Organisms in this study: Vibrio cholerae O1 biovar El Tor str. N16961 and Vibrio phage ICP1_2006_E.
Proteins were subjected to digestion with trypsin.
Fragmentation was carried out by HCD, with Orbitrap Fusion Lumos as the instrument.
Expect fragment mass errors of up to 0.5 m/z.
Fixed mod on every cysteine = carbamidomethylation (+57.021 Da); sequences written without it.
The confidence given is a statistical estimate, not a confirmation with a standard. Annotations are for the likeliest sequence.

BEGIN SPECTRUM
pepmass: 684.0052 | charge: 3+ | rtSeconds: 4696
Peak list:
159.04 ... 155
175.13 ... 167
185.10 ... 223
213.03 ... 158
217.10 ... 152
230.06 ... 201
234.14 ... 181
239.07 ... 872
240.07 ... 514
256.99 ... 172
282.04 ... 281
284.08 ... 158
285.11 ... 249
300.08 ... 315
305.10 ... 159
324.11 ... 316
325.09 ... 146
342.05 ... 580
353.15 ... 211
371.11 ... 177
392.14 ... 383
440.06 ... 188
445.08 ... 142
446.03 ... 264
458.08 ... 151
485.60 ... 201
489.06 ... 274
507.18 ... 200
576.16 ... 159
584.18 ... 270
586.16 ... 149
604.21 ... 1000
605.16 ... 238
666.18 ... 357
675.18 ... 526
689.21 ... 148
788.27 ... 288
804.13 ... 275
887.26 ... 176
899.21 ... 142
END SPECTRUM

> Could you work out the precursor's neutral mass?
Taking the proton mass 1.00728 off the m/z and then multiplying by 3 gives 2048.994 Da.

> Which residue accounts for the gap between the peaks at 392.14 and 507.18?
Gap 115.04: aspartate (D), residue mass 115.03.

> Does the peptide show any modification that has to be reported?
Modifications to report: none.

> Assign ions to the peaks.
234.14: y2 +SK | 305.10: y3 +A | 392.14: y4 +S | 507.18: y5 +D | 604.21: y6 +P | 675.18: y7 +A | 788.27: y8 +L | 342.05: b3 +GFH | 489.06: b4 +F | 576.16: b5 +S | 689.21: b6 +L | 804.13: b7 +D | 586.16: y6-H2O | 324.11: b3-H2O | 887.26: b8-H2O | 605.16: y6 isotope

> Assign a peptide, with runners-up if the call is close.
GFHFSLDTTQQLAPDSASK (99%)

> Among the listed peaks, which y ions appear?
y2, y3, y4, y5, y6, y7 and y8.

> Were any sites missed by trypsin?
Count: 0.